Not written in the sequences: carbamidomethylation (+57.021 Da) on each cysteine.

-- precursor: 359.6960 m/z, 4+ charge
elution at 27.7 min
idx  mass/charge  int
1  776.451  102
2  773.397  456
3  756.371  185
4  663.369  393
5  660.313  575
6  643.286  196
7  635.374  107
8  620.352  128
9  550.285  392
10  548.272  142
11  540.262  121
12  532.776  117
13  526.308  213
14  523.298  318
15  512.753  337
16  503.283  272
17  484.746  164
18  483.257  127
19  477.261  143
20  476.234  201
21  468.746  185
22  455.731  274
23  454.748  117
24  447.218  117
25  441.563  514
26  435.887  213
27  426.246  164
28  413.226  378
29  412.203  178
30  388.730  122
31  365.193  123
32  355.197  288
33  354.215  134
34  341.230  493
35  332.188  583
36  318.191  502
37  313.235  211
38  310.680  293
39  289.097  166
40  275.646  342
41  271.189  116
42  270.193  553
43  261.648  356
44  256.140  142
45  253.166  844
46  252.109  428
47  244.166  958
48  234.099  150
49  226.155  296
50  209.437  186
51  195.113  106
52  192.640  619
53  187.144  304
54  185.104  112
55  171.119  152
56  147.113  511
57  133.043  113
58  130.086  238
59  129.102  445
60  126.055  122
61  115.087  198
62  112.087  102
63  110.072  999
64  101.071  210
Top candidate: IRAAGGHLCQQPK [near certain]
Mods: only the fixed ones
Precursor error: +2.4 ppm
Bonds covered: 11 of 12
Precursor neutral mass: 1434.755 Da
Identified fragments: 101.071 -> immonium Q, 110.072 -> immonium H, 112.087 -> immonium R-17, 129.102 -> y1-18, 130.086 -> y1-17, 133.043 -> immonium C(cam), 147.113 -> y1, 171.119 -> b3^2, 226.155 -> y2-18, 244.166 -> y2, 252.109 -> internal-GGH, 253.166 -> b2-17, 270.193 -> b2, 289.097 -> internal-CQ, 313.235 -> a3, 332.188 -> b7^2, 341.230 -> b3, 354.215 -> y3-18, 365.193 -> internal-GGHL, 388.730 -> b8^2, 441.563 -> y12^3, 447.218 -> y7-17^2, 455.731 -> y7^2, 468.746 -> b9^2, 483.257 -> y4-17, 512.753 -> y9^2, 526.308 -> b6, 532.776 -> b10^2, 548.272 -> y10^2, 635.374 -> a7, 643.286 -> y5-17, 660.313 -> y5, 663.369 -> b7, 756.371 -> y6-17, 773.397 -> y6, 776.451 -> b8

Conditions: The sample was prepared from Homo sapiens. Sample details: material: stimulated saliva; extract: LysC and trypsin digest; method: nano-LC C18 reversed phase, Q Exactive HF, top12 DDA HCD. The enzyme used for digestion was trypsin. The technique used to fragment the peptides was HCD.